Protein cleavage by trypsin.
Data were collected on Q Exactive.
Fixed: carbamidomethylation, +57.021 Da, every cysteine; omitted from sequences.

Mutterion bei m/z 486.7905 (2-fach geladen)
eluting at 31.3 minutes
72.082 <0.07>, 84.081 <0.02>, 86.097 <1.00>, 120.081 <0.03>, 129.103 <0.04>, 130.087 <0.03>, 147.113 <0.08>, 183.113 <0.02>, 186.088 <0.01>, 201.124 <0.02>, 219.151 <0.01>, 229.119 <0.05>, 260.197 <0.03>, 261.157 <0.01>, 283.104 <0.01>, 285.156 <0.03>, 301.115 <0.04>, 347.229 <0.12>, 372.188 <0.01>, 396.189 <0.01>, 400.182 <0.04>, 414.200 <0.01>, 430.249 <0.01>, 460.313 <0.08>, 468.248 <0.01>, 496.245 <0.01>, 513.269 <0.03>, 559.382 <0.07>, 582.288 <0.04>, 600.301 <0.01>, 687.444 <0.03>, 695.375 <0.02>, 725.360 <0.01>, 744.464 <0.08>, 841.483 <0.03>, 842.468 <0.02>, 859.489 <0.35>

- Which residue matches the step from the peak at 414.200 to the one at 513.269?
  Gap of 99.069 observed, consistent with residue mass 99.068 for valine (V).

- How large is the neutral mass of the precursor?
  (m/z − 1.00728) × 2 = 971.566 Da.

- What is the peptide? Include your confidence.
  {"LDGQVISIK": 0.99}

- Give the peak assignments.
  L/I immonium: 86.097
y8: 859.489
y3: 347.229
y1: 147.113
y7: 744.464
y4: 460.313
V immonium: 72.082
y5: 559.382
b2: 229.119
int. DGQ: 301.115
int. DGQV: 400.182
y1-H2O: 129.103
b5: 513.269
y8-H2O: 841.483
y1-NH3: 130.087
y2: 260.197
int. GQV: 285.156
y6: 687.444
y8-NH3: 842.468
b7-H2O: 695.375
K-NH3 immonium: 84.081
a2: 201.124
b4-H2O: 396.189
y8++: 430.249
b5-NH3: 496.245
int. GQ: 186.088
b4: 414.200